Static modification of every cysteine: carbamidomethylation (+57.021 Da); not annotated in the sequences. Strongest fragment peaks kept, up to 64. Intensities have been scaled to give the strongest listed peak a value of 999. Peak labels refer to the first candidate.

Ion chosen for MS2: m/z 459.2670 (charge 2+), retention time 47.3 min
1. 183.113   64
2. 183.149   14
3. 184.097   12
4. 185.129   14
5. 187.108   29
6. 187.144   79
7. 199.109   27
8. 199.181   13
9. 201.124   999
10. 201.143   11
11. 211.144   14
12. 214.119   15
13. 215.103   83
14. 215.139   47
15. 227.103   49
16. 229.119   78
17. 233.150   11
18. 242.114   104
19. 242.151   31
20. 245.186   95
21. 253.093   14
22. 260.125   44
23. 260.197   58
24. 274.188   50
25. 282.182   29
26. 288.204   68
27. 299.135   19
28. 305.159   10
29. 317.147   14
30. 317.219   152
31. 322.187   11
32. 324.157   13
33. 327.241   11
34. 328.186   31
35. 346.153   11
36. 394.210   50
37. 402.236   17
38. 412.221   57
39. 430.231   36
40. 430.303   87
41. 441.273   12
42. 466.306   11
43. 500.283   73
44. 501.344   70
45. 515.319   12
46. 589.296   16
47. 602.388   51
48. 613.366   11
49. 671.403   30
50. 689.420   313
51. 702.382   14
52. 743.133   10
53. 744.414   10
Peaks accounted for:
y_2 260.197
y_3 317.219
y_4 430.303
y_5 501.344
y_6 602.388
y_7 689.420
b_2 229.119
y_7-H2O 671.403
a_2 201.124
int. AL 185.129
int. STA-H2O 242.114
int. ALG 242.151
int. STA 260.125
Interpretation: DISTALGLK 90%
Mods: none | Chemical formula: C40H72N10O14 | Theoretical neutral mass: 916.5229 Da | Precursor mass error: -3.8 ppm | Bond coverage: 6 of 8 | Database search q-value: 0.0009

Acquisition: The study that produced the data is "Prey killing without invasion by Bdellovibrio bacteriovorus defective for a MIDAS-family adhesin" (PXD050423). Sample details: organism: Escherichia coli prey with Bdellovibrio bacteriovorus predator; strain: B. bacteriovorus HD100 Δbd0875 on E. coli S17-1; material: empty bdelloplasts enriched by Percoll gradient; genotype: predator deletion of bd0875 (MIDAS adhesin). The sample was digested using trypsin. Mass spectrometer Q Exactive, fragmentation HCD.